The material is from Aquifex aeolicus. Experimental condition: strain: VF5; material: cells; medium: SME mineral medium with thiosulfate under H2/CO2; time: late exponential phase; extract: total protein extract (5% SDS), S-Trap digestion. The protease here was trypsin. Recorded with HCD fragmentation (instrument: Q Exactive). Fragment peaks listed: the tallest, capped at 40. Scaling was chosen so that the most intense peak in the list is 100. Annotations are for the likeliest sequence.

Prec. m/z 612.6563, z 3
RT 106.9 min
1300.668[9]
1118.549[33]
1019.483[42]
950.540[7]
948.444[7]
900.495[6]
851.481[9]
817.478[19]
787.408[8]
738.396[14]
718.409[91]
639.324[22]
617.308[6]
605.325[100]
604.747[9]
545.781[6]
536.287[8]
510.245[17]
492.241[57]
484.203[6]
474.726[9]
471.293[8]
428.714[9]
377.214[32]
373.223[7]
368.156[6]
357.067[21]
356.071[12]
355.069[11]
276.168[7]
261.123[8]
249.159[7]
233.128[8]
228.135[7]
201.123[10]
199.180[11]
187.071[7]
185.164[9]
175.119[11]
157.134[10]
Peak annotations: 175.119 y1; 187.071 DA internal; 233.128 a2; 261.123 b2; 276.168 y2; 373.223 PFK internal; 377.214 y3; 474.726 b8++; 484.203 PAEDA internal; 492.241 y4; 510.245 b9++; 536.287 b4; 605.325 y5; 718.409 y6; 817.478 y7; 948.444 b8; 1019.483 b9; 1118.549 b10; 1300.668 y12
Ranked matches:
- YPFKPAEDAVIIDTTR - 99%
Precursor error: +0.3 ppm
Matched intensity: 70%
Bonds covered: 10 of 15
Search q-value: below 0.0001
Taxon: Aquifex aeolicus
Stretches of unproven order: Y1-P2, F3-K4, P5-D8